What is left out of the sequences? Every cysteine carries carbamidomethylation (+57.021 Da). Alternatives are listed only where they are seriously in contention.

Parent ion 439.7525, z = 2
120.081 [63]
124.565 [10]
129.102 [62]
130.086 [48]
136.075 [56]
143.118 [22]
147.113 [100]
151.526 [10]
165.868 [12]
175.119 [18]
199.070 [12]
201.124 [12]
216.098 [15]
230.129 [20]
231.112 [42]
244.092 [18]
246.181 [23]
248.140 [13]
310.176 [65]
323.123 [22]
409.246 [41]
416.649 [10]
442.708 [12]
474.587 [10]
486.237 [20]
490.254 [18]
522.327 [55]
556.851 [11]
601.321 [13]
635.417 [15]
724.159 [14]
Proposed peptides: {"NELLVYK": 0.99}
Mods: none
Precursor error: -0.5 ppm
Matched intensity: 55%
Backbone bonds with an ion: 5 of 6
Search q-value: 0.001
Observed mass: 877.490 Da
Order not shown by the fragments: N1-E2
Fragment matches: 147.113 is y1 | 310.176 is y2 | 129.102 is y1-H2O | 136.075 is immonium Y | 522.327 is y4 | 130.086 is y1-NH3 | 409.246 is y3 | 244.092 is b2 | 216.098 is a2 | 635.417 is y5

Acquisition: In terms of species, the sample is from Bacillus amyloliquefaciens. Sample conditions: strain: Ba168 (CGMCC 6462); material: culture supernatant proteins; medium: inorganic nitrogen medium (glucose, ammonium sulfate); time: 72 h; extract: ammonium sulfate precipitate, tryptic digest. The digestion used trypsin. The data come from Q Exactive.